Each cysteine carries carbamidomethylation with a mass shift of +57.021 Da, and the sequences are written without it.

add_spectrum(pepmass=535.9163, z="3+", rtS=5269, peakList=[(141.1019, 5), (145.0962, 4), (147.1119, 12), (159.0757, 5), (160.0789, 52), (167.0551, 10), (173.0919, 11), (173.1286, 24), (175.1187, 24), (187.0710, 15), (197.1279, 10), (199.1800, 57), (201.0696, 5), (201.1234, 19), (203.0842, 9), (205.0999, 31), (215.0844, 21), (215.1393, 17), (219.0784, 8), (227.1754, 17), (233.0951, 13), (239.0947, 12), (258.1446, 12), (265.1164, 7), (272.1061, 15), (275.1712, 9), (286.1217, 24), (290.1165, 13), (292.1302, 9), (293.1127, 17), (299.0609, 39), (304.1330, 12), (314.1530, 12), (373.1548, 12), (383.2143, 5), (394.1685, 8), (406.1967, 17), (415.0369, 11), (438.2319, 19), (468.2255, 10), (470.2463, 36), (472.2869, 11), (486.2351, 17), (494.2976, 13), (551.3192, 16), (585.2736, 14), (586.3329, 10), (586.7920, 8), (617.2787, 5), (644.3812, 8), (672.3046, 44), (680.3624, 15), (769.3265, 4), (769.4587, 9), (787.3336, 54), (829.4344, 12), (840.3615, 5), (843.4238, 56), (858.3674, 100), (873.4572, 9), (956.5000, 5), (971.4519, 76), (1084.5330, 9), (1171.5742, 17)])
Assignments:
y1 175.1187
y3 383.2143
y4 470.2463
y5 585.2736
y6 672.3046
y7 787.3336
y7^2+ 394.1685
y8 858.3674
y9 971.4519
y9^2+ 486.2351
y10 1084.5330
y11 1171.5742
b2 233.0951
b3 304.1330
y7-H2O 769.3265
y8-H2O 840.3615
b2-H2O 215.0844
b3-H2O 286.1217
b6-H2O 617.2787
a2 205.0999
internal TA-CO 145.0962
internal SA 159.0757
internal TA 173.0919
internal SI-CO 173.1286
internal AD 187.0710
internal IL-CO 199.1800
internal MS-H2O 201.0696
internal SI 201.1234
internal AM 203.0842
internal MS 219.0784
internal IL 227.1754
internal AMS-H2O 272.1061
internal AMS 290.1165
Matches:
* MTAMSILADSDSAHR [0.99]
Chemical formula: C64H108N20O24S2 | Error: -1.0 ppm | Explained intensity: 61% | Cleavages seen: 12 of 14 | Protein's organism: Bdellovibrio bacteriovorus | Precursor neutral mass: 1604.727 Da | Residues whose order the peaks leave open: M1-T2, A13-H14

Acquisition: Sample conditions: organism: Bdellovibrio bacteriovorus; material: cells; extract: whole cell extract; method: Q Exactive, HCD, 120 min gradient. Cleavage enzyme: trypsin. MS/MS fragmentation: HCD.